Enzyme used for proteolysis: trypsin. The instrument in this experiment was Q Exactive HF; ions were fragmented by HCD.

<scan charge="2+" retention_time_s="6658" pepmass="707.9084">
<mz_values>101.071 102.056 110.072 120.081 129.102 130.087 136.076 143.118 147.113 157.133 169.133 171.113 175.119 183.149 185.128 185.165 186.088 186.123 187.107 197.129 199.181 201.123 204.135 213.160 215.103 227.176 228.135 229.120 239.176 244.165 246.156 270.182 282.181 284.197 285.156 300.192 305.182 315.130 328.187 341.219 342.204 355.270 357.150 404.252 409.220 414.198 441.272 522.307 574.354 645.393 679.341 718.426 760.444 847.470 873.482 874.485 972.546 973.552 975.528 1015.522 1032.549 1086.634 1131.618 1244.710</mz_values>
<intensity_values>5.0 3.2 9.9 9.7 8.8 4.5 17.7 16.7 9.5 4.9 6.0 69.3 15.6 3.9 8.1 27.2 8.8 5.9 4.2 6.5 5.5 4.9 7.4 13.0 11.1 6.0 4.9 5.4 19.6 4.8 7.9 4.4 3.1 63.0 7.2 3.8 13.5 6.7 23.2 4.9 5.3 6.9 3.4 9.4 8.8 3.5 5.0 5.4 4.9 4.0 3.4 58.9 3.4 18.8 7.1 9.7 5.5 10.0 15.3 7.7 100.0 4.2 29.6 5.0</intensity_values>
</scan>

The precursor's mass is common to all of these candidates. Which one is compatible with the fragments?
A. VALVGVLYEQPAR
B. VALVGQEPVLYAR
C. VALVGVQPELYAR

B
Number of matched b and y ions: 8 for A, 12 for B and 10 for C.

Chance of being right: 99%
Interpreted peaks: 101.07 -> Q immonium, 102.06 -> E immonium, 136.08 -> Y immonium, 143.12 -> a(2), 157.13 -> internal AL-28, 169.13 -> internal PV-28, 171.11 -> b(2), 175.12 -> y(1), 185.13 -> internal AL, 185.17 -> internal LV-28, 186.09 -> internal GQ, 197.13 -> internal PV, 213.16 -> internal LV, 246.16 -> y(2), 270.18 -> internal LVG, 284.20 -> b(3), 285.16 -> internal VGQ, 315.13 -> internal GQE, 341.22 -> internal ALVG, 409.22 -> y(3), 414.20 -> internal VGQE, 522.31 -> y(4), 718.43 -> y(6), 847.47 -> y(7), 975.53 -> y(8), 1015.52 -> y(9)-17, 1032.55 -> y(9), 1131.62 -> y(10), 1244.71 -> y(11)